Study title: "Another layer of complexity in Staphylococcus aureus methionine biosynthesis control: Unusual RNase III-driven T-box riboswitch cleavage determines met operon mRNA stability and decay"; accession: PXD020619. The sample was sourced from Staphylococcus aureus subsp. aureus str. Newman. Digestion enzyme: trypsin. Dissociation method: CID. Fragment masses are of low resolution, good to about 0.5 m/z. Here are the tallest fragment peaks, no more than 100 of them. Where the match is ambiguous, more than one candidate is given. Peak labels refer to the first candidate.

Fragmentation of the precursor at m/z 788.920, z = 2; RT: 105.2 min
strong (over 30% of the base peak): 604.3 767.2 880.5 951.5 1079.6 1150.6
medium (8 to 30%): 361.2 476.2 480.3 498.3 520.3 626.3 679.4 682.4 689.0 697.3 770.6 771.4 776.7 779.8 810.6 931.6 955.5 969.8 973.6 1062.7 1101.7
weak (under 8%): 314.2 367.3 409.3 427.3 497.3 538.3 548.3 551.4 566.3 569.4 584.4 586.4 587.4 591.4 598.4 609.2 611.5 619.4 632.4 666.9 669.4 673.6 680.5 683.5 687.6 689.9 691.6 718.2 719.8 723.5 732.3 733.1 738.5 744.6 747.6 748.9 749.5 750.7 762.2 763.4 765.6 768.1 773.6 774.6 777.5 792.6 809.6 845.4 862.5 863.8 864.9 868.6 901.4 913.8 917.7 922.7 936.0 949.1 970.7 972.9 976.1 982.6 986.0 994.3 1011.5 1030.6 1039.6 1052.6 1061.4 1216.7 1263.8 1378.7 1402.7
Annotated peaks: 314.2 is b3+, 361.2 is y3+, 409.3 is b4-H2O+, 427.3 is b4+, 476.2 is y4+, 480.3 is b5-H2O+, 498.3 is b5+, 598.4 is a6+, 604.3 is y5+, 626.3 is b6+, 679.4 is b7-H2O+, 680.5 is b7-H2O+ M+1, 689.0 is y12++, 697.3 is b7+, 767.2 is y6+, 768.1 is y6+ M+1, 779.8 is p-H2O++, 810.6 is b8+, 862.5 is y7-H2O+, 880.5 is y7+, 951.5 is y8+, 955.5 is b9-H2O+, 973.6 is b9+, 1079.6 is y9+, 1101.7 is b10+, 1150.6 is y10+, 1216.7 is b11+, 1402.7 is b13+
Proposed peptide: SLLLAQALYQDGER
Estimated probability: 99%
Modifications: none | Monoisotopic mass: 1575.8257 Da | Matched intensity: 58% | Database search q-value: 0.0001 | Source protein: Pantothenate synthetase (panC, A6QK85) | Position in protein: 206-219 | Observed mass: 1575.825 Da | Residues whose order the peaks leave open: S1-L2, G12-E13